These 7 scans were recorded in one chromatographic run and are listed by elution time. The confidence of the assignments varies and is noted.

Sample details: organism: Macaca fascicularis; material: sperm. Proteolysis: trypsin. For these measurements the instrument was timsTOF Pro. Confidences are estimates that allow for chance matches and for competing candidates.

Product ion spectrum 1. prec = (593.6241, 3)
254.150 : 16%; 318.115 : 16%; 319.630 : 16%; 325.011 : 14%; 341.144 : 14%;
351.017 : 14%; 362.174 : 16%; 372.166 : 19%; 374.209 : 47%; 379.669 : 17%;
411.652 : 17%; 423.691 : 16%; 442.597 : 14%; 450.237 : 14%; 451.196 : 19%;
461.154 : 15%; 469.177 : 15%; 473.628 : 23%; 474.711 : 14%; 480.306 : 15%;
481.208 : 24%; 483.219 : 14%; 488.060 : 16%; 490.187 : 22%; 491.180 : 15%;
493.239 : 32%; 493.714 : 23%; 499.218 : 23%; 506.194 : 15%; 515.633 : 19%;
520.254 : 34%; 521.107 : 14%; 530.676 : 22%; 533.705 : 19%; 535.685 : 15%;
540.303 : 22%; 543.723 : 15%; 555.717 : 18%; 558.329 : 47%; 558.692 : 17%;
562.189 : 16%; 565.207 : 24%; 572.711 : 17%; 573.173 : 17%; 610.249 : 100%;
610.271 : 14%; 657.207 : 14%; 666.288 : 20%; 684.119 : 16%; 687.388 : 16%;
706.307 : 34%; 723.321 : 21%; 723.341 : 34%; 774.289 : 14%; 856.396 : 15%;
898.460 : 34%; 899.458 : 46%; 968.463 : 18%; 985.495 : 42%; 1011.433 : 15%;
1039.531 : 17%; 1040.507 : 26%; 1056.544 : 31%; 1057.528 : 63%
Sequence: HESQQLASET(-h2o)QALAQR
Match confidence: very low
Next best: HESQQLASE(-h2o)TQALAQR (very low); HESQQLAS(-h2o)ETQALAQR (very low)
Fragment assignments (top candidate):
610.249	b5
374.209	y3
558.329	y5
985.495	y9
520.254	y10-17^2+
898.460	y8
723.341	b6
706.307	b6-17
1056.544	y10
968.463	y9-17
362.174	b6^2+
341.144	internal ET(-h2o)Q

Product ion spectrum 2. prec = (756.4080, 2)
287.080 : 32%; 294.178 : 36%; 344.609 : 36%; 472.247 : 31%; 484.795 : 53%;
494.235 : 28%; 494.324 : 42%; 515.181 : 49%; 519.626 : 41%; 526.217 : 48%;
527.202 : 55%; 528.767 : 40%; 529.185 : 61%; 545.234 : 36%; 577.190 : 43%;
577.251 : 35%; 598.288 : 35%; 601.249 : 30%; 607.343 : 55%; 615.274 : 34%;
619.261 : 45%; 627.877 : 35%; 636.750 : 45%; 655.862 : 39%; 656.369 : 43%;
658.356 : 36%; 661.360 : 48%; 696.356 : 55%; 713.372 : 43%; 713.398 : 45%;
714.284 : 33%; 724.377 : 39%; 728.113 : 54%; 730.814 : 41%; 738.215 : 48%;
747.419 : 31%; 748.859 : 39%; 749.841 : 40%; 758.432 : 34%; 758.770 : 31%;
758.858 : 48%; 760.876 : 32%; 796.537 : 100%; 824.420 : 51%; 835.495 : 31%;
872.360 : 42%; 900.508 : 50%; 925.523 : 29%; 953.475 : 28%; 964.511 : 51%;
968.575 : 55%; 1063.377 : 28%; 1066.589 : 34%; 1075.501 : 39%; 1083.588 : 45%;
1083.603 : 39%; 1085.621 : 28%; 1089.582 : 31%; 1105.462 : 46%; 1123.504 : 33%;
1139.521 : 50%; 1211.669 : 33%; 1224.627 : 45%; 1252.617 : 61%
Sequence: SNVQDGDRPLGILK
Match confidence: very high
Bond coverage: 9 of 13
Specificity: one end was not made by the enzyme
Fragment assignments:
796.537	y7
1252.617	b12
527.202	b5-17
968.575	y9
484.795	y9^2+
1139.521	b11
526.217	b5-18
1224.627	a12
656.369	y12^2+ iso1
872.360	b8
1083.603	y10
655.862	y12^2+
1066.589	y10-17
1211.669	y11
601.249	b6

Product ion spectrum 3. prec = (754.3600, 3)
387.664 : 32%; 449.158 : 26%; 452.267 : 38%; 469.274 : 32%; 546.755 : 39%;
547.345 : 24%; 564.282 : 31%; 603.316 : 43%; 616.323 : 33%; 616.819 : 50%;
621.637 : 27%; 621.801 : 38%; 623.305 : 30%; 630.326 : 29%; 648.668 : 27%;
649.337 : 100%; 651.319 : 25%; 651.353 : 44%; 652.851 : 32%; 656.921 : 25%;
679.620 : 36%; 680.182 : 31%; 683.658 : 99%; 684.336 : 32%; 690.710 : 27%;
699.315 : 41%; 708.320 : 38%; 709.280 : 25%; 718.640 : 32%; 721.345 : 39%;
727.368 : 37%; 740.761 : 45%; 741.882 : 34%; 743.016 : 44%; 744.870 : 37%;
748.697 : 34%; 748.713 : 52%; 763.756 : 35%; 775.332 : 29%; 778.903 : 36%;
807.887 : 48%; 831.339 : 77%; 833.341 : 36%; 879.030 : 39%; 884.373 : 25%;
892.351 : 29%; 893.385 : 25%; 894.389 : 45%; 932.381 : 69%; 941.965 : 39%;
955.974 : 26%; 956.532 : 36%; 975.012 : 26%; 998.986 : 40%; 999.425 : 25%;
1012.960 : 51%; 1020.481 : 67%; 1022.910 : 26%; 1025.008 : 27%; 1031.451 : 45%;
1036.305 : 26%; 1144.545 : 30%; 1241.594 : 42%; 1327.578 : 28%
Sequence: C(pyrocam)SSPGVHAIKPIVTGPDEEER
Match confidence: very low
Fragment assignments:
831.339	y7
932.381	y8
1020.481	b10
1031.451	y9
1241.594	y11
748.697	parent-17^3+
741.882	y13^2+
387.664	y6^2+
1144.545	y10
648.668	y18^3+

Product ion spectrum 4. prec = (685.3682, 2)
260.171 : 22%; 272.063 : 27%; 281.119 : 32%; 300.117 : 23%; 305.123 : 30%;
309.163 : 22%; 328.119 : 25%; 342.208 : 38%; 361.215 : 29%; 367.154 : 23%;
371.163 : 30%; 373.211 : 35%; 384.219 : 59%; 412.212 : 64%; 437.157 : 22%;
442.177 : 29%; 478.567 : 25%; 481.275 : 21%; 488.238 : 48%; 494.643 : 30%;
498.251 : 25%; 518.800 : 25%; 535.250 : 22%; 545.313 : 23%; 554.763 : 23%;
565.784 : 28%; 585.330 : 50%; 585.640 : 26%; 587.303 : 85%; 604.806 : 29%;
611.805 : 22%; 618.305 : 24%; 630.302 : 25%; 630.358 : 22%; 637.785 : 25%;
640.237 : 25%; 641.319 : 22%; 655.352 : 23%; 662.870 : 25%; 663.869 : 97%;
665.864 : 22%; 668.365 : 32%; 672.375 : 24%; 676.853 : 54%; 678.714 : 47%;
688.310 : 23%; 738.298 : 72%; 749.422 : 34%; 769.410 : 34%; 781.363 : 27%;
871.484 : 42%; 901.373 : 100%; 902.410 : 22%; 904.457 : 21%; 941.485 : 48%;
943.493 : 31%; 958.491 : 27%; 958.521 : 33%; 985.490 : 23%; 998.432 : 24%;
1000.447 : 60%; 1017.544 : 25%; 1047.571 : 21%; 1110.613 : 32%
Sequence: SPNISLK(carb)VDPTR
Match confidence: low
Fragment assignments:
587.303	y5
412.212	b4
384.219	a4
676.853	parent-17^2+
941.485	y8-17
488.238	y4
871.484	y7
373.211	y3
958.521	y8
281.119	b3-18

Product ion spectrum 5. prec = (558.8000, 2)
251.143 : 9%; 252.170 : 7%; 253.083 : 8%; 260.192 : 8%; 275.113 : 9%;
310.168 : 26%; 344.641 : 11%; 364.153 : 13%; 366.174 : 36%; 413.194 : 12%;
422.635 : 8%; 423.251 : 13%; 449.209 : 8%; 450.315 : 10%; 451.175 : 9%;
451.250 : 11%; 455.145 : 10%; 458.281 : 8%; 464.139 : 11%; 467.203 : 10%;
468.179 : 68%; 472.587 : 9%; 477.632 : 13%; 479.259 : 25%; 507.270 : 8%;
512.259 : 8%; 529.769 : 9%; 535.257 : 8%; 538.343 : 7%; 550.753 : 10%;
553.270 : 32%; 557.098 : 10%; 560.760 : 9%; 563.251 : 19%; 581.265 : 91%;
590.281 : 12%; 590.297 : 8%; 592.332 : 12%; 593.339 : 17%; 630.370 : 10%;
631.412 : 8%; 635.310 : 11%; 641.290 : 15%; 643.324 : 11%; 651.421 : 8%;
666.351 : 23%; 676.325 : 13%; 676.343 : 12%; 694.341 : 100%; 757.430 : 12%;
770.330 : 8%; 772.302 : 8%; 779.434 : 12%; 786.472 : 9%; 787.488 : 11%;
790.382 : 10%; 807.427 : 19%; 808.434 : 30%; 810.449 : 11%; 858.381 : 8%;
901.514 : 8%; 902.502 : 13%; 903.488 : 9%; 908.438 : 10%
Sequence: SQDHLLIYK
Match confidence: very high
Bond coverage: 6 of 8
Specificity: one end was not made by the enzyme
Fragment assignments:
694.341	b6
581.265	b5
468.179	b4
366.174	internal DHL
553.270	a5
310.168	y2
479.259	internal DHLL
666.351	a6
563.251	b5-18
807.427	b7
423.251	y3
779.434	a7
676.343	b6-18
451.250	y7^2+
786.472	y6
901.514	y7

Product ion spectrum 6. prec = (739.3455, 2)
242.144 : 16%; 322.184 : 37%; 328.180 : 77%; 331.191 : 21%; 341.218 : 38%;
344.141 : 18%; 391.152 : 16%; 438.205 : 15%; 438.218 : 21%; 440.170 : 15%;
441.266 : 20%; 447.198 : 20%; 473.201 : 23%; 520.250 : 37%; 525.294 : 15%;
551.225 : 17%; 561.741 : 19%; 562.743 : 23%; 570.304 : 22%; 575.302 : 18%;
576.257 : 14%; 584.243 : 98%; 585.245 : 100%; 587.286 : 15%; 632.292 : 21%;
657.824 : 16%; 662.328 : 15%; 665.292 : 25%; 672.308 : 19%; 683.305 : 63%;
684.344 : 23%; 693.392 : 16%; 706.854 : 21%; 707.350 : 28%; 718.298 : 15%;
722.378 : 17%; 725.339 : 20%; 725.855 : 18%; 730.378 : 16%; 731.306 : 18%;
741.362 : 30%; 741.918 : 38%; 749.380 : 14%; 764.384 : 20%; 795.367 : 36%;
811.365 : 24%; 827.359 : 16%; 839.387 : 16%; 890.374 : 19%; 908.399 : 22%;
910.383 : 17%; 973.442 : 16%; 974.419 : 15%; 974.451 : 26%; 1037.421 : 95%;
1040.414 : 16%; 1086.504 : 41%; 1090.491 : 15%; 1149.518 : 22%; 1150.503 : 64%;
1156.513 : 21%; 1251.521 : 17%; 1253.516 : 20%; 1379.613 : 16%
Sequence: VDIIEN(-nh3)QVM(ox)DFR
Match confidence: moderate
Next best: VDIIENQ(-nh3)VM(ox)DFR (very low)
Fragment assignments (top candidate):
584.243	y4
1037.421	y8
328.180	b3
1150.503	y9
683.305	y5
1086.504	y9-64
322.184	y2
795.367	b7
707.350	parent-64^2+
665.292	y5-18
811.365	y6
570.304	b5
632.292	y10^2+
1156.513	b10
441.266	b4
890.374	y7-18

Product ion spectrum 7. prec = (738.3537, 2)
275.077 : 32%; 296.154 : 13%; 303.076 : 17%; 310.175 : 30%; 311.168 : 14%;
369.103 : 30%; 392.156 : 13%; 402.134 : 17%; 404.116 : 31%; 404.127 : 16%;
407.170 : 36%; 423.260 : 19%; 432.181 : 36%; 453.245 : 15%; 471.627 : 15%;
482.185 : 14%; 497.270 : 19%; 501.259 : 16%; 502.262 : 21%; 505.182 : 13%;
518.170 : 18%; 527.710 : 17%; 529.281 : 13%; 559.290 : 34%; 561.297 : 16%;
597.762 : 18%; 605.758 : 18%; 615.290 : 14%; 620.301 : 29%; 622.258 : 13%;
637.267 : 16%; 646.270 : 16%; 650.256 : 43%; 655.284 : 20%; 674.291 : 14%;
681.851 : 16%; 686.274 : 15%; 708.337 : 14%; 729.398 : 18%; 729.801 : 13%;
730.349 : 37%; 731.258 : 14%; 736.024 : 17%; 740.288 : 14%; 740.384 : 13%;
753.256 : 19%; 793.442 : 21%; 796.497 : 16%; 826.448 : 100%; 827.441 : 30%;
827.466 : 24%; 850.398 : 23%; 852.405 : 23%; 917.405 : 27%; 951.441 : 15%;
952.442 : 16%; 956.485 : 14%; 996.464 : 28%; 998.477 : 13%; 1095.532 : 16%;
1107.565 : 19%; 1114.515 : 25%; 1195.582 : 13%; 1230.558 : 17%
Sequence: FVC(cam)NEPGLPWTR
Match confidence: low
Fragment assignments:
826.448	y7
650.256	b5
407.170	b3
559.290	y4
996.464	b9-18
917.405	b8
729.398	y6
615.290	y10^2+
622.258	a5